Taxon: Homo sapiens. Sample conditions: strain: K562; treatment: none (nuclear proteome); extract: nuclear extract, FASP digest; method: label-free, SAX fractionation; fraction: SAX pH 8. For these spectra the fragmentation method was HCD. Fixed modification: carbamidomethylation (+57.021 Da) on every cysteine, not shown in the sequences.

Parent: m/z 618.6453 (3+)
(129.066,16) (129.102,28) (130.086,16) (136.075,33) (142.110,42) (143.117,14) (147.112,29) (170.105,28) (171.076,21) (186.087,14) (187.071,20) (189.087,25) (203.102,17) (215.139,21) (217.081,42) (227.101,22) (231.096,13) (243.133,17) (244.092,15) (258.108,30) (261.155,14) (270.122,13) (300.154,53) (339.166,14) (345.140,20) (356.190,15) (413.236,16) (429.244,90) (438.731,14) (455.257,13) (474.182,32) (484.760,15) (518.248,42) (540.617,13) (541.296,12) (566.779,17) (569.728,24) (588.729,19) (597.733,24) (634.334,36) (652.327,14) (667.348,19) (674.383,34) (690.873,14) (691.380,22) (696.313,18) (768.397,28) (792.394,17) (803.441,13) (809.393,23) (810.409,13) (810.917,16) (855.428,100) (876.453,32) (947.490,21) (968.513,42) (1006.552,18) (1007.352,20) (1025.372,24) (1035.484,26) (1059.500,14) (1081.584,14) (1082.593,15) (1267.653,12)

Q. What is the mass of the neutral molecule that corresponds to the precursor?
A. Neutral mass = 3 × (m/z − 1.00728) = 1852.914 Da.

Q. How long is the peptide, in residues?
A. The peptide has 17 residues.

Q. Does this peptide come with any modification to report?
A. No modification to report.

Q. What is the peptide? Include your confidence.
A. TDQEIGELLSTTHPANK
Estimated confidence: 0.99

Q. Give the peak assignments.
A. y1-H2O at 129.102, y1-NH3 at 130.086, y1 at 147.112, a2 at 189.087, b2 at 217.081, y2 at 261.155, internal-EIG at 300.154, b3 at 345.140, internal-IGEL at 413.236, y4 at 429.244, b4 at 474.182, y9(2+) at 484.760, y10(2+) at 541.296, y12(2+) at 634.334, y6 at 667.348, y13(2+) at 690.873, y13(2+) isotope at 691.380, y7 at 768.397, y15-NH3(2+) at 810.917, y8 at 855.428, y9 at 968.513, y12 at 1267.653

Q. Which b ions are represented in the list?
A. b2, b3 and b4.

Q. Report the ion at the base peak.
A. The m/z 855.428 peak is y8, meaning the last 8 residues (STTHPANK), charge 1+.